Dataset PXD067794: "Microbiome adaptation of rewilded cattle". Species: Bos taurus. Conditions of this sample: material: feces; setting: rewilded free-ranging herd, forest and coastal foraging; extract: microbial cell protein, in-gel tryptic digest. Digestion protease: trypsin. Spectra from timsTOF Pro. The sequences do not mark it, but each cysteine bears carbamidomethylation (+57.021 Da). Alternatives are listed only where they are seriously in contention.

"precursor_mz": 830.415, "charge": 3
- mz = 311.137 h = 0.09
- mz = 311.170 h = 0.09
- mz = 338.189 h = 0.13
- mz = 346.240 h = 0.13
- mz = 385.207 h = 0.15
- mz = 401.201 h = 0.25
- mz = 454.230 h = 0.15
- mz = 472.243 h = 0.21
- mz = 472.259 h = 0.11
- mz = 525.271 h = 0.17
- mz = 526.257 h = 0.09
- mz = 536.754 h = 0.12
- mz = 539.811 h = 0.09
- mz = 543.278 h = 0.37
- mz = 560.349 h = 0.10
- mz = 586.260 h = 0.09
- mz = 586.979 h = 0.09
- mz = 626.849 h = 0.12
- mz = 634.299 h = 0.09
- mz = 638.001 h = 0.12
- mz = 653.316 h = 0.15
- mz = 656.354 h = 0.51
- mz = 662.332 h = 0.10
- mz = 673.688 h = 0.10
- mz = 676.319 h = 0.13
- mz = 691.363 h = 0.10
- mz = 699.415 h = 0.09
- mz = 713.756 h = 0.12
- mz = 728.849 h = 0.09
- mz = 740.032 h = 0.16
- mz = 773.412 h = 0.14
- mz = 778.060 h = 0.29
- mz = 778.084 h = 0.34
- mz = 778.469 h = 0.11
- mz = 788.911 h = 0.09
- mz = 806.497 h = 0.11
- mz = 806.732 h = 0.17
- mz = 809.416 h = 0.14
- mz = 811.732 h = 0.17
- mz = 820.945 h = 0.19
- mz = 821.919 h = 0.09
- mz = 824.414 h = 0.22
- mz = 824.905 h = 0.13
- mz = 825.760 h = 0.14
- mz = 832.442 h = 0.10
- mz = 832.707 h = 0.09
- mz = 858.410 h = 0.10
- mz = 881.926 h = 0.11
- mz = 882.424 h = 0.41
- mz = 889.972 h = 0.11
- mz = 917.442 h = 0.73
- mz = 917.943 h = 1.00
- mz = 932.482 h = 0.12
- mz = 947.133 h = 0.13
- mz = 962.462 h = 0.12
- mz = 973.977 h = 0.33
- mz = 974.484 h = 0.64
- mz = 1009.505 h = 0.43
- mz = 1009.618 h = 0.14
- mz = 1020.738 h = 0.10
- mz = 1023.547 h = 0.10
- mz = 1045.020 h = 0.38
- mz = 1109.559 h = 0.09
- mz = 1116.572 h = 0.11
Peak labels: 824.414 y15^2, 881.926 y16^2, 917.442 y17^2, 973.977 y18^2, 1009.505 y19^2, 1045.020 y20^2, 1109.559 y21^2, 740.032 y21^3, 806.732 y23^3, 401.201 b4, 472.243 b5, 543.278 b6, 656.354 b7, 454.230 b5-H2O, 525.271 b6-H2O, 385.207 int(LEAA), 917.943 y17^2 isotope, 974.484 y18^2 isotope
Best hit: ASLEAAIADAEQRGEM[Oxidation]AVKDAQAK
Confidence: 90%
Runners-up: -
Mods: oxidation on M16
Elemental formula: C102H173N31O39S
Theoretical neutral mass: 2488.2228 Da
Backbone bonds with an ion: 8 of 23
Residues whose order the peaks leave open: S2-L3, A10-K24